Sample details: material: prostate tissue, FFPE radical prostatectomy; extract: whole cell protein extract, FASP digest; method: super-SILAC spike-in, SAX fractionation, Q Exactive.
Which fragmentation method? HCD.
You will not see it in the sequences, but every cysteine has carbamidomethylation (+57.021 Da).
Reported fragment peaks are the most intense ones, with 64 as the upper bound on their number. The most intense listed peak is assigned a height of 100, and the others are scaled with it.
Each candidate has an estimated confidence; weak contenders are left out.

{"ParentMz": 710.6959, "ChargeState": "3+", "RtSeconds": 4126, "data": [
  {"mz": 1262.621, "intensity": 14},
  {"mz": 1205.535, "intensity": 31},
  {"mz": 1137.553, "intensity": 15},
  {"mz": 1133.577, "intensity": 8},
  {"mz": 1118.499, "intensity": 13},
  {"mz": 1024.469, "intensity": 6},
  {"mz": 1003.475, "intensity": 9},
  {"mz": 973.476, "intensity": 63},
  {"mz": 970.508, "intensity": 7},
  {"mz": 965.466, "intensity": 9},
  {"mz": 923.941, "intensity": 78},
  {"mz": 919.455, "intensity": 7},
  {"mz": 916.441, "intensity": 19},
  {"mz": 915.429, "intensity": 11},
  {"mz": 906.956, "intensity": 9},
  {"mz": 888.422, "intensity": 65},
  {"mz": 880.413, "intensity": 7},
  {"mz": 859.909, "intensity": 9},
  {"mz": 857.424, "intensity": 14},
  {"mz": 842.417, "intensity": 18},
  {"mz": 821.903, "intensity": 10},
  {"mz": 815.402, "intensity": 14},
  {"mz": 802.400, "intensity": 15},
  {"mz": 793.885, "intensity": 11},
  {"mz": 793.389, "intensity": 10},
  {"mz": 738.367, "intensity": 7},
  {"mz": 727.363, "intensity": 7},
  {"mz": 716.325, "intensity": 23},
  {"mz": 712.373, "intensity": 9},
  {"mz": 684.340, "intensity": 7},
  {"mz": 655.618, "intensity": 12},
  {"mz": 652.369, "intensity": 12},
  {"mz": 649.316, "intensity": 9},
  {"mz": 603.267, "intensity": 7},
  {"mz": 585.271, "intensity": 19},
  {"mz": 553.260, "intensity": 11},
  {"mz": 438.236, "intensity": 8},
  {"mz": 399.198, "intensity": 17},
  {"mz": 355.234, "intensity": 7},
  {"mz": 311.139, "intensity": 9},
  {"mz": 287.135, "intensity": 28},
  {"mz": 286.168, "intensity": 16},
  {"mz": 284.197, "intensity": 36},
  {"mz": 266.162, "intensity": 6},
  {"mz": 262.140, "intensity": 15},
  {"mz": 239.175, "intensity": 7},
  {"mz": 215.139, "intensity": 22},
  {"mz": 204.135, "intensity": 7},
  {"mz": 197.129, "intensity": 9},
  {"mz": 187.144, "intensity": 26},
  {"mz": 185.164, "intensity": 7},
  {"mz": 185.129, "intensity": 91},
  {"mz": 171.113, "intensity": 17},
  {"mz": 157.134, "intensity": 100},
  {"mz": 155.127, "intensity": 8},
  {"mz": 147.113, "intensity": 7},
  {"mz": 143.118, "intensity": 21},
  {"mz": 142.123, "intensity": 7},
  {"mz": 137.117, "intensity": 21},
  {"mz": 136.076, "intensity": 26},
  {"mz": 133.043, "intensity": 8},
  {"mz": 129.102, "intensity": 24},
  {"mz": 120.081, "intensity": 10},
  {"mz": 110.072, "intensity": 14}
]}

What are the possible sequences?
{"AIVAGDQNVEYKGTVWHKD": "99%"}

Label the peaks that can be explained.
{"110.072": "imm. H", "136.076": "imm. Y", "143.118": "internal VA-CO", "157.134": "a_2", "171.113": "internal VA", "185.129": "b_2", "262.140": "y_2", "266.162": "internal HK", "284.197": "b_3", "355.234": "b_4", "399.198": "y_3", "585.271": "y_4", "649.316": "y_17+++", "684.340": "y_5", "738.367": "y_12++", "793.389": "y_13-H2O++", "793.885": "y_13-NH3++", "802.400": "y_13++", "842.417": "y_7", "857.424": "b_16-H2O++", "859.909": "y_14++", "888.422": "y_15++", "915.429": "y_16-NH3++", "923.941": "y_16++", "970.508": "y_8", "973.476": "y_17++", "1133.577": "y_9", "1262.621": "y_10"}